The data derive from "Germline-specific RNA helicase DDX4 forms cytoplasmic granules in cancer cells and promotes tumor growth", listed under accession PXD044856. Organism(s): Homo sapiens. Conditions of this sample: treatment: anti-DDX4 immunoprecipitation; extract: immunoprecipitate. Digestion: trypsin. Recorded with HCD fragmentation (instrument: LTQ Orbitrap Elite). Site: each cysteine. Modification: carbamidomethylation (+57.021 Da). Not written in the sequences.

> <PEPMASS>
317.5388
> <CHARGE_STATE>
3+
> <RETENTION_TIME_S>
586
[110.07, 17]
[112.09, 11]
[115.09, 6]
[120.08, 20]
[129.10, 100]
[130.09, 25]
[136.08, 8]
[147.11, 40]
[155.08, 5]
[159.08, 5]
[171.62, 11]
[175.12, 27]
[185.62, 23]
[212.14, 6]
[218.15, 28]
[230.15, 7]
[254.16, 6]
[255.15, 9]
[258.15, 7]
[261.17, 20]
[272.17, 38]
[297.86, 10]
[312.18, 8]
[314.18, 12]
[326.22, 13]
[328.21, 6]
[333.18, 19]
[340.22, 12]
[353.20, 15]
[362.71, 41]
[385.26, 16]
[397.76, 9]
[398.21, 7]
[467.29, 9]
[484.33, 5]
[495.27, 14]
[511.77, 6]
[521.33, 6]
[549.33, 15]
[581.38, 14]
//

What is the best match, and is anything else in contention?
GRRPVLPR
How sure: 98%
Other candidates: n/a

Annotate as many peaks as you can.
imm R-NH3 at 112.09, y1 at 175.12, b3 2+ at 185.62, y2-H2O at 254.16, y2-NH3 at 255.15, y2 at 272.17, b6 2+ at 340.22, b3-NH3 at 353.20, y3 at 385.26, y4-NH3 at 467.29, y4 at 484.33, b5-NH3 at 549.33, y5 at 581.38

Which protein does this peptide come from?
Ribosomal RNA-processing protein 7 homolog A (RRP7A, Q9Y3A4), residues 210 to 217; it is shared, with other genes numbering 1.

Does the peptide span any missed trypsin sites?
missed=1; after R2.

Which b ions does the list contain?
b3 and b6.